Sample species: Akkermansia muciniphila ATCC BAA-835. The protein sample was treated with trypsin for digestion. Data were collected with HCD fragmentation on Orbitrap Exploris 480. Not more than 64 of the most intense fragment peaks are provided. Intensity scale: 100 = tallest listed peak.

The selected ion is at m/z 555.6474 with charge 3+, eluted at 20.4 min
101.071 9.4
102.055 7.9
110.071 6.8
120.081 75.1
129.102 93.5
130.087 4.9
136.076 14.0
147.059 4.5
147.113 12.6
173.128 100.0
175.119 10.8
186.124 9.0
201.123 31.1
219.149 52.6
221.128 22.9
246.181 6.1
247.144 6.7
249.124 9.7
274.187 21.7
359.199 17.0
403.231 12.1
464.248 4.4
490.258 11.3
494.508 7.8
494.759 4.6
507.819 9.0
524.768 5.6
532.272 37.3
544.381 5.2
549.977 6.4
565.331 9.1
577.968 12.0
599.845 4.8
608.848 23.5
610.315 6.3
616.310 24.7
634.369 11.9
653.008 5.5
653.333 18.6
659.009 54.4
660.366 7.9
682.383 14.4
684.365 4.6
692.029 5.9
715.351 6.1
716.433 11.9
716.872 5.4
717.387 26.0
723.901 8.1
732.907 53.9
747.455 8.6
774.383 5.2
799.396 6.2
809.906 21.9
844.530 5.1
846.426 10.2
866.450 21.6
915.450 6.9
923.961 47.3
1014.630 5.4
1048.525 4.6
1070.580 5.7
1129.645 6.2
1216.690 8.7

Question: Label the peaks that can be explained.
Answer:
147.113,y1 +K
246.181,y2 +V
544.381,y5 +GKL
716.433,y7 +GD
844.530,y8 +K
1014.630,y10 +GL
507.819,y10++
565.331,y11++ +N[+0.9840]
1216.690,y12 +S
608.848,y12++
682.383,y13++ +F
732.907,y14++ +T
201.123,b2 +TV
129.102,y1-H2O
130.087,y1-NH3
599.845,y12-H2O++
723.901,y14-H2O++
494.759,b10-H2O++
173.128,a2
120.081,imm F

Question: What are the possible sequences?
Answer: TVTFSN[+0.9840]GLKGDGKLVK
Probability correct: 99%

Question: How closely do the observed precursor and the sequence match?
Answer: m/z calculated: 555.6454. Resulting error: +3.5 ppm.

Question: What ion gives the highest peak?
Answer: The signal at m/z 173.128 is annotated a2: the first 2 residues (TV), charge 1+, minus CO.